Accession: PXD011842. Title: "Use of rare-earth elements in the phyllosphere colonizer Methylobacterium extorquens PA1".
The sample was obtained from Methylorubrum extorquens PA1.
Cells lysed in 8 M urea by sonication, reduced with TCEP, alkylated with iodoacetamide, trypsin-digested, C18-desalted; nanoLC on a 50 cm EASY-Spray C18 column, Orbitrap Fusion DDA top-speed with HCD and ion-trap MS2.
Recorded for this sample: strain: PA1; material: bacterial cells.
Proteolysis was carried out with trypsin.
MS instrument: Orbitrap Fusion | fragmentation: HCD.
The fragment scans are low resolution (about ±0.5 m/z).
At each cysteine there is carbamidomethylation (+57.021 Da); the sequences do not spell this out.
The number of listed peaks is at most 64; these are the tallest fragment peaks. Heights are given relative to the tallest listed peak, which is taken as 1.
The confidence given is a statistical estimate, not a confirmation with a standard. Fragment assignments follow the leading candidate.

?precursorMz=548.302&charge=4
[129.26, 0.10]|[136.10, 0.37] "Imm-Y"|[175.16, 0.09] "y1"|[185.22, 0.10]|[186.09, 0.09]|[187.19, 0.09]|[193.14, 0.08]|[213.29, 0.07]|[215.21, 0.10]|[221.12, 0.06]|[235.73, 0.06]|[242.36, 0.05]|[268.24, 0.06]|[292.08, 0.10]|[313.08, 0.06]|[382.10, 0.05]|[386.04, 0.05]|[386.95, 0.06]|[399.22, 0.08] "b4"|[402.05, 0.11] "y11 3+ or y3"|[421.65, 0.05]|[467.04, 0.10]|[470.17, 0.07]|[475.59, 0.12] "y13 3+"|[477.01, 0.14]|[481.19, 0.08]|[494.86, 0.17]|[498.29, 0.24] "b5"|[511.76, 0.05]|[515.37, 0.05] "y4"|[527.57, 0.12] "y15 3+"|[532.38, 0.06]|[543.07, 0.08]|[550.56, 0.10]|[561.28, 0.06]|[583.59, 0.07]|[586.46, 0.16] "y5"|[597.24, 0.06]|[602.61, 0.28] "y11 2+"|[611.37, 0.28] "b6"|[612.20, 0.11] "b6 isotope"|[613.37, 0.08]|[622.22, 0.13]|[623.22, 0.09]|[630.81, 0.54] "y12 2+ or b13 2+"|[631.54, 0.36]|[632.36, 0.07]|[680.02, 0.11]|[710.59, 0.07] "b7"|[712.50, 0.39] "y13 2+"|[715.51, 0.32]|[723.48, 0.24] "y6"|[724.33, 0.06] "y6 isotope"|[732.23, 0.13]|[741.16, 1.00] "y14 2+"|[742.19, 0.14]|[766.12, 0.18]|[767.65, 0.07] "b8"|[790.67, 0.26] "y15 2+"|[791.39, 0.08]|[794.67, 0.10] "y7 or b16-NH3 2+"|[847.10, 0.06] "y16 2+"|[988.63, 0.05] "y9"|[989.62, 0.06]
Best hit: GKNVVIVGYGSQGHAHALNLR, 0.99
Mods: none; Calculated monoisotopic mass: 2189.1818 Da; Matched intensity: 55%; Cleavages seen: 11 of 20; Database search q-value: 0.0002; From protein: Ketol-acid reductoisomerase (NADP(+)) (ilvC, A9VZF3); Taxon: Methylorubrum extorquens